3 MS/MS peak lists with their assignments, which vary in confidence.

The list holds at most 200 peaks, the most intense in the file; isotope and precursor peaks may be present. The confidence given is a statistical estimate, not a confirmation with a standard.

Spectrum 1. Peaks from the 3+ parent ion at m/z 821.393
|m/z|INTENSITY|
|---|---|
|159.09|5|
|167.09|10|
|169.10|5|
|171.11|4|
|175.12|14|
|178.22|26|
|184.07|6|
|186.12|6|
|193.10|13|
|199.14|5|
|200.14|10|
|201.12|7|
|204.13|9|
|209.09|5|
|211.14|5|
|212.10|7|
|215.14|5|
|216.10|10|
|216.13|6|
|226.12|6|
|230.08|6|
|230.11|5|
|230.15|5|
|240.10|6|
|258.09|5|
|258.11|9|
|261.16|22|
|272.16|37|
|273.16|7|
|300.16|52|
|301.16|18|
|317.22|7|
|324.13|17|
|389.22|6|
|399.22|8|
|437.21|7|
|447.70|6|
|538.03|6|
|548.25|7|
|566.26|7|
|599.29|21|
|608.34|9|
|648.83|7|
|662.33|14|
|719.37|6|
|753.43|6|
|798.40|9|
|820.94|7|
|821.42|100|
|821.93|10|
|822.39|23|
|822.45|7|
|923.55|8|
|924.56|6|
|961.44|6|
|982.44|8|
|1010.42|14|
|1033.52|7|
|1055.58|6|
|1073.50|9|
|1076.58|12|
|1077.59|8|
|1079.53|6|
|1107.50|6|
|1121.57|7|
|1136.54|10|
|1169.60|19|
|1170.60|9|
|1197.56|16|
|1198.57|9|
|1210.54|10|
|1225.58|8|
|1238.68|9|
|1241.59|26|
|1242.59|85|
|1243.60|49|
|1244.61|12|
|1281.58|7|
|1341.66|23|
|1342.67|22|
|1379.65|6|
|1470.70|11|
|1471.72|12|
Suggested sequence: no peptide assigned
Observed mass: 2461.157 Da

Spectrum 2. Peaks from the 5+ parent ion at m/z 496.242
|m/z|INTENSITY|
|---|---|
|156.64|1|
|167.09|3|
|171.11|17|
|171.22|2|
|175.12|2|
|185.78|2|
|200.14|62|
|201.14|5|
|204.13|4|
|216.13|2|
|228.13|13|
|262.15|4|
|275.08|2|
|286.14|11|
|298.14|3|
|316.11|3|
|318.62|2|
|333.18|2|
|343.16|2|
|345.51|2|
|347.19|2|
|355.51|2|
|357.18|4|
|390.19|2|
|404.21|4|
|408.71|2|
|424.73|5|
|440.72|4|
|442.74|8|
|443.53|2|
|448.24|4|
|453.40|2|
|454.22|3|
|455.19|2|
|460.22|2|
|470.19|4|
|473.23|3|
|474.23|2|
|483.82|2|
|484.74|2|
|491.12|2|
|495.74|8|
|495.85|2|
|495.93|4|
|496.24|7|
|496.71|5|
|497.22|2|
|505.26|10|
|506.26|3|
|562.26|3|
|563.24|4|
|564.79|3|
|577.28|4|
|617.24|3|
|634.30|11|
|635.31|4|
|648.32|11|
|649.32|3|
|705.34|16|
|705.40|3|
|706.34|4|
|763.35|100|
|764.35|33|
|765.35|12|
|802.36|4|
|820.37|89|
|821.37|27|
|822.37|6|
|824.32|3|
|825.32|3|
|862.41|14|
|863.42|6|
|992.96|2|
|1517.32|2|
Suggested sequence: none found
Observed mass: 2476.174 Da

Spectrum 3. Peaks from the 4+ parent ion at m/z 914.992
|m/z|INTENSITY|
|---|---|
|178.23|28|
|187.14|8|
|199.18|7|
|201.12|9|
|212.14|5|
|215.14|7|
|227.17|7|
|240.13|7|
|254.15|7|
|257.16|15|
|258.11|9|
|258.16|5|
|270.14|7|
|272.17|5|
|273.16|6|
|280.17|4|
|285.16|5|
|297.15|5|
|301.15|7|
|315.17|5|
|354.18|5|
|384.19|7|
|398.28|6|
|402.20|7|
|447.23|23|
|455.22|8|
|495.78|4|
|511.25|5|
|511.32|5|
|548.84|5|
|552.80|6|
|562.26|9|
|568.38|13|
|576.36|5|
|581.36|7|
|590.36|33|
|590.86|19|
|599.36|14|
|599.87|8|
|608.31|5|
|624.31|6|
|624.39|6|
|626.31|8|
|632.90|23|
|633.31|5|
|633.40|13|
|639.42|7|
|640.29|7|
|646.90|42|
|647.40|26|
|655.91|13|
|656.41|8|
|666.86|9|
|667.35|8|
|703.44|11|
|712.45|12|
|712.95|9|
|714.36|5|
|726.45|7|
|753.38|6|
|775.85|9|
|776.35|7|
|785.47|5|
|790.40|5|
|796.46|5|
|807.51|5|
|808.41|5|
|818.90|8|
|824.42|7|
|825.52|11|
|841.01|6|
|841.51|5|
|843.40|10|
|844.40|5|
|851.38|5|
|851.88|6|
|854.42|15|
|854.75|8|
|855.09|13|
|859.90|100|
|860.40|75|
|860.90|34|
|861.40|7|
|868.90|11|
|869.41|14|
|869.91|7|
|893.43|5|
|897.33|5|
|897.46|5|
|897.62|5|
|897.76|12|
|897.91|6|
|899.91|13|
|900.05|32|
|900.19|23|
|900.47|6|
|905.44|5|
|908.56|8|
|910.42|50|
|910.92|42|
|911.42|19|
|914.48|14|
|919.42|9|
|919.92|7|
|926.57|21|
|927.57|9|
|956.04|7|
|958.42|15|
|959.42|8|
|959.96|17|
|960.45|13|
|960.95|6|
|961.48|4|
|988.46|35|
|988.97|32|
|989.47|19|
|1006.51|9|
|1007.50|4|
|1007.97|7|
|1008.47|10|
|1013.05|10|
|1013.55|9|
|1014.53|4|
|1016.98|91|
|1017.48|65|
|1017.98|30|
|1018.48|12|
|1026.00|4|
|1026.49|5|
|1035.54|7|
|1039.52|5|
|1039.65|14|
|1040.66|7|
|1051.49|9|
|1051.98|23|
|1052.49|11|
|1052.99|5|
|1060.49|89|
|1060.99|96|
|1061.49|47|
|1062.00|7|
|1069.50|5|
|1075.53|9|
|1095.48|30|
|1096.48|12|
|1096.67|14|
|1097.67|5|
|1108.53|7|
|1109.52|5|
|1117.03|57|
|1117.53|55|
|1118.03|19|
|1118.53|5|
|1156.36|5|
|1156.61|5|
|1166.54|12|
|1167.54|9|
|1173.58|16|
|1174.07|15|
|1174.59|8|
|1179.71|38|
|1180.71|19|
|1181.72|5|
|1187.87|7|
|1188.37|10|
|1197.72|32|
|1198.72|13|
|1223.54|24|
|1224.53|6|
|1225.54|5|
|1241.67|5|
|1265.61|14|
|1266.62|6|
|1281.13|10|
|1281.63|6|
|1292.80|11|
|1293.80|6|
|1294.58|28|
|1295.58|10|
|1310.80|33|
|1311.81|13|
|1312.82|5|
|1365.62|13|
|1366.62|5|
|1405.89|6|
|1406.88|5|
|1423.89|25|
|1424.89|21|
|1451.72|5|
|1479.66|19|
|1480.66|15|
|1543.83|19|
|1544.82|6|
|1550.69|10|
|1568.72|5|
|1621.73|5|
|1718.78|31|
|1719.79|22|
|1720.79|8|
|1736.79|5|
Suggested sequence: none found
Observed mass: 3655.939 Da

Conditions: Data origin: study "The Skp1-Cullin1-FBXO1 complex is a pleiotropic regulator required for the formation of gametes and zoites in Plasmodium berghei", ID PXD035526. Species of origin: Plasmodium berghei anka. Fragment m/z values are accurate only to about 0.5.